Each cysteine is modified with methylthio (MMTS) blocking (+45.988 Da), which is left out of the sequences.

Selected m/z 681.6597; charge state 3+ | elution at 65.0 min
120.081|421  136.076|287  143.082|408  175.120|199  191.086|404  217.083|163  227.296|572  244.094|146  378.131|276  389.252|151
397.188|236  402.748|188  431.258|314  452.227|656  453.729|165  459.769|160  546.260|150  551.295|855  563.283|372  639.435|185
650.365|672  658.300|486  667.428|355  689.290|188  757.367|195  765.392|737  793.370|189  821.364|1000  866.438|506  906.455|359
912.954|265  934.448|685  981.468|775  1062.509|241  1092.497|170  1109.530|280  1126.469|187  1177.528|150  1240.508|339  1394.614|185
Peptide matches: {"SMGRPEYLQDTDVVYNR": 0.99}
Mods: none
Error: +2.2 ppm
Explained intensity: 66%
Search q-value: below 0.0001
Cleavage: one end was not made by the enzyme
Labelled peaks: 136.076 imm Y, 175.120 y1, 191.086 a2, 217.083 internal DT, 244.094 internal QD, 452.227 y3, 546.260 y9-H2O^2, 551.295 y4, 650.365 y5, 658.300 b6, 765.392 y6, 793.370 a7, 821.364 b7, 866.438 y7, 906.455 a8, 912.954 y15^2, 934.448 b8, 981.468 y8, 1062.509 b9, 1092.497 y9-NH3, 1109.530 y9, 1177.528 b10

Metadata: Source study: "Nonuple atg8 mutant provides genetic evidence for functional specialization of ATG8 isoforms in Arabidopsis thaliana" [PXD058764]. Taxon: Arabidopsis thaliana. Sample details: strain: Col-0; material: seedlings, 7-day-old; extract: streptavidin pull-down of biotinylated proteins, on-bead trypsin digest. The enzyme used for digestion was trypsin. Tandem mass spectra were obtained on Orbitrap Exploris 480 by means of HCD fragmentation.